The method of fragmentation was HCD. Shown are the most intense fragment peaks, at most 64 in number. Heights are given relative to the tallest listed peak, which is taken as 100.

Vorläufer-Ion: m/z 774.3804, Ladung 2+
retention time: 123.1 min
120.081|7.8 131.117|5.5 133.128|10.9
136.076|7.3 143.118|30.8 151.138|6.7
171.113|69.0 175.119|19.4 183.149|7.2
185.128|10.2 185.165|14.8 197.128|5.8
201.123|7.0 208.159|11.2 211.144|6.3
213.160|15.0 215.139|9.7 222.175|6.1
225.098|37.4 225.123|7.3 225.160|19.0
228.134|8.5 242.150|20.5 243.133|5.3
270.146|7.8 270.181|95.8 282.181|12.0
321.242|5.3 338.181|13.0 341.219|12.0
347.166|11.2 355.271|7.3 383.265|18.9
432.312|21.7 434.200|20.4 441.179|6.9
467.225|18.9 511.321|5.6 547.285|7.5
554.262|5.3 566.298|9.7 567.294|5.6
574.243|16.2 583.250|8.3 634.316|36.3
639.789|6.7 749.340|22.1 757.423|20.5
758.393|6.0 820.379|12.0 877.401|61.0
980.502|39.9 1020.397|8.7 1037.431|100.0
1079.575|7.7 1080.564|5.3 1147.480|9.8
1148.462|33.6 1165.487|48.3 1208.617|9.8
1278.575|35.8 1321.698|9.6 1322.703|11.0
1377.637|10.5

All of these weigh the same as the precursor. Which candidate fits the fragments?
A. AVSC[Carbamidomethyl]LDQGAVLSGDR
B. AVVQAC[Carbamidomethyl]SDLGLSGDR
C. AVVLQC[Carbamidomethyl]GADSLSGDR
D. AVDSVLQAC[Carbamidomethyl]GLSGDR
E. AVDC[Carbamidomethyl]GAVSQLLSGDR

C, sequence AVVLQC[Carbamidomethyl]GADSLSGDR.

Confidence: 0.99
Identified fragments: y10 at 1037.431, b3 at 270.181, b2 at 171.113, y9 at 877.401, y11 at 1165.487, y6 at 634.316, y12 at 1278.575, y11-NH3 at 1148.462, a2 at 143.118, y7 at 749.340, internal LQ at 242.150, y4 at 434.200, y1 at 175.119, b4 at 383.265, y11-H2O²⁺ at 574.243, internal VL at 213.160, internal VL-CO at 185.165, y8 at 820.379, internal VLQ at 341.219, y3 at 347.166, y13 at 1377.637, y11-H2O at 1147.480, y10-NH3 at 1020.397, y11²⁺ at 583.250, y5 at 547.285, a4 at 355.271, internal SL at 201.123, y12²⁺ at 639.789, b5 at 511.321